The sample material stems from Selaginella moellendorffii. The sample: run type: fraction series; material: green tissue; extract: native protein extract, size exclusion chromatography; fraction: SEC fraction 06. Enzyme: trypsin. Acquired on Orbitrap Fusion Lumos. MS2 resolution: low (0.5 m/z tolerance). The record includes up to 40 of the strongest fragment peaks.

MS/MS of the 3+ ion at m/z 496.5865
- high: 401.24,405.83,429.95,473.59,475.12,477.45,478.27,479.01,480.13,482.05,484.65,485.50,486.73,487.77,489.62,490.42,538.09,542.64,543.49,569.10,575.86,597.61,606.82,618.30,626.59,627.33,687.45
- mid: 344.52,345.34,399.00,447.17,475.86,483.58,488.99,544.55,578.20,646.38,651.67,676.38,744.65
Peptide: AKETLSGGGNNNPTK
Match confidence: high, 90%
Precursor mass error: +0.1 ppm
Matched intensity: 14%
Bonds covered: 3 of 14
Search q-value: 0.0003
Observed mass: 1486.738 Da
Stretches of unproven order: A1-L5, G7-N12, P13-K15
Peak identities:
ion	m/z
y3	345.34
y9++	429.95
y10++	473.59
b7++ or y6++	344.52
y8++ or b9++	401.24
y6 or b7	687.45
y7 or b8	744.65